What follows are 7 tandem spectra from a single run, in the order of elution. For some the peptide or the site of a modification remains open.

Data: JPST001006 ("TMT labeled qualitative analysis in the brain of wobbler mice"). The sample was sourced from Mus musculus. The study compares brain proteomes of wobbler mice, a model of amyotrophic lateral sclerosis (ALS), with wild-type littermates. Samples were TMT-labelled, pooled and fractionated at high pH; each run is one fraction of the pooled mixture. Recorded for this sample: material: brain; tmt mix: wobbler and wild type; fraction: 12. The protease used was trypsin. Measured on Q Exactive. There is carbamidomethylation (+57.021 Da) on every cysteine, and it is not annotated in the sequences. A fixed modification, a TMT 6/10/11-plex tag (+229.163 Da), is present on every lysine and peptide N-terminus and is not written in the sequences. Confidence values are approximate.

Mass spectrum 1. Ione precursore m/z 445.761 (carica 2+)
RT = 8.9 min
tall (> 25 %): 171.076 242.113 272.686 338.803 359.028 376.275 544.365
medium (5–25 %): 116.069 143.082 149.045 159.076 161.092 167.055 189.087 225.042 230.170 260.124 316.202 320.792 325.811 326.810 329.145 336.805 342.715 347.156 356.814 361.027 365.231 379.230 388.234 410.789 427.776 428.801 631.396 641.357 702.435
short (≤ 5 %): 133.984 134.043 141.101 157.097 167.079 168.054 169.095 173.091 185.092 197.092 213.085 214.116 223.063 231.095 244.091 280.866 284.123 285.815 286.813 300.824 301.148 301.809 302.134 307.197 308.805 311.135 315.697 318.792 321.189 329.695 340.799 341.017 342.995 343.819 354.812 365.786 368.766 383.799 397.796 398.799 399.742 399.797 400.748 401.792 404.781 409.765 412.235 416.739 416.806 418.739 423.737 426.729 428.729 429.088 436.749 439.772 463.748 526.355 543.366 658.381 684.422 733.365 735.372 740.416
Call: no reliable match

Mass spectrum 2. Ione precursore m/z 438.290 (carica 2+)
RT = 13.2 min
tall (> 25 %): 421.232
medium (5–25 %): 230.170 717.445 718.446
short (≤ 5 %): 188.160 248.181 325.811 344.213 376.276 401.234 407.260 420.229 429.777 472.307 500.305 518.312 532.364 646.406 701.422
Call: none found

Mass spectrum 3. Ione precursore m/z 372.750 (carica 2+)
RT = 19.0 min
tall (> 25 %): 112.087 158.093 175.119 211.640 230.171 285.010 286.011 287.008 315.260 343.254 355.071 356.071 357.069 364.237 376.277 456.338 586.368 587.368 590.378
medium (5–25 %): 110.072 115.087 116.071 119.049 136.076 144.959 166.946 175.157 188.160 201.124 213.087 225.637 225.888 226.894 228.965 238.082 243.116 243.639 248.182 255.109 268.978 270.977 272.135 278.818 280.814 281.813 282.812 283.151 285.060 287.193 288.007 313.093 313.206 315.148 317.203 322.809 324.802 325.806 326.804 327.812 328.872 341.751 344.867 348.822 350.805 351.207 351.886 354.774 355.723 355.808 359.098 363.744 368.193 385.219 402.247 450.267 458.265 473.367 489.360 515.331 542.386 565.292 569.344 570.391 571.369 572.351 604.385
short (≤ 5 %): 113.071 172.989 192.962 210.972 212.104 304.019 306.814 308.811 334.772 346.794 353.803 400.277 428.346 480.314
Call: unidentified

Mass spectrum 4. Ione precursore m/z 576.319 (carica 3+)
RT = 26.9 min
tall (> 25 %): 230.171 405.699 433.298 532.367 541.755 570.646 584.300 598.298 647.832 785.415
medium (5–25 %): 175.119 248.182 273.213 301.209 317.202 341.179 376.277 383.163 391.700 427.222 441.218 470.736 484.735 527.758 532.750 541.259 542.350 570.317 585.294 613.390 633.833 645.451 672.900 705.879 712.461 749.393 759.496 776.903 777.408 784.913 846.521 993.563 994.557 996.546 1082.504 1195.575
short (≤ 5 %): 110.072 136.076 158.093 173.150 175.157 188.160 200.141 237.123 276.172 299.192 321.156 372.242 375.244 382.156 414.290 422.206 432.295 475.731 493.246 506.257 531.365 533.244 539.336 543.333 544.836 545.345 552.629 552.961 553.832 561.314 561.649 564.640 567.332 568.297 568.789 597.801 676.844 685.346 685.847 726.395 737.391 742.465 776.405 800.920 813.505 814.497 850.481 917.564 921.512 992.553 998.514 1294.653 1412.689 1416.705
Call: unassigned
Part of the spectrum fits: ALQAVTYR [z=2] - y1+ 175.12, b2+ 414.29, b3+ 542.35, b4+ 613.39, b5+ 712.46, y6+ 737.39, b6+ 813.51, y7+ 850.48

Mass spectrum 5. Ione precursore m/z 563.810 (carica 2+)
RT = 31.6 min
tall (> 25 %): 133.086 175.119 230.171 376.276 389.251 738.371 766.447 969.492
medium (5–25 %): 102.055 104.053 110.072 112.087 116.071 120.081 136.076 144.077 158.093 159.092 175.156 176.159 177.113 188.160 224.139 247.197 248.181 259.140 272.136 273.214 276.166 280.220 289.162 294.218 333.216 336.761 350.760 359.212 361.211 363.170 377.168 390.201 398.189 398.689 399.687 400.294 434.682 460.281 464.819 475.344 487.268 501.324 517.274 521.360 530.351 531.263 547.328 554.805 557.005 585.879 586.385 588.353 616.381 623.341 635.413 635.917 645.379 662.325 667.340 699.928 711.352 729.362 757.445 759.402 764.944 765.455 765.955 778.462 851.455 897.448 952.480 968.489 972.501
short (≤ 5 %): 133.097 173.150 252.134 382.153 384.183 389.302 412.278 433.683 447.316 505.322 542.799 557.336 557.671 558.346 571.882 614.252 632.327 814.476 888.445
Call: QHENLTR
Posterior probability: 30%
Next best: anything else (prob. 70%)
Fragment matches:
102.06  Imm-E
110.07  Imm-H
112.09  Imm-R-NH3
158.09  y1-NH3+
175.12  y1+
230.17  intact tag
259.14  y2-NH3+
276.17  y2+
389.25  y3+
554.81  precursor-H2O++
632.33  y5+
738.37  b4+
851.46  b5+

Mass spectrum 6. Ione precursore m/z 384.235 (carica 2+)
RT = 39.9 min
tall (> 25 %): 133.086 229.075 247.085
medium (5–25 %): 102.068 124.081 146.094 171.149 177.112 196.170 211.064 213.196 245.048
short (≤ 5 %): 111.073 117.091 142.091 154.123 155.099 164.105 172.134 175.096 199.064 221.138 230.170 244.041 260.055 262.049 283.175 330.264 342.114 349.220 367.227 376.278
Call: none found

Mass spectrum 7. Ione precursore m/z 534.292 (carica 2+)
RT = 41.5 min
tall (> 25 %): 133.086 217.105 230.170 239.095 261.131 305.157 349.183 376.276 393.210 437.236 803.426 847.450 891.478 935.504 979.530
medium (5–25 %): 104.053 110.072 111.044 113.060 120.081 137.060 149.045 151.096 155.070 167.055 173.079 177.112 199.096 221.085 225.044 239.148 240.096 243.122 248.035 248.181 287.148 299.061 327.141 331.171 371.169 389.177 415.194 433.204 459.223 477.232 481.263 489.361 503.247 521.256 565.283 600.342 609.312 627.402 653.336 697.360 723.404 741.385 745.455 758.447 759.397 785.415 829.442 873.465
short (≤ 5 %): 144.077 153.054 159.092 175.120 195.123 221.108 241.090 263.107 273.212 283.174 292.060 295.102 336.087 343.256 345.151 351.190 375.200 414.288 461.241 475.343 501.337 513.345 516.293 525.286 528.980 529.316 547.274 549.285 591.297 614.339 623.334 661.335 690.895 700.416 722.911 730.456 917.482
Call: not identified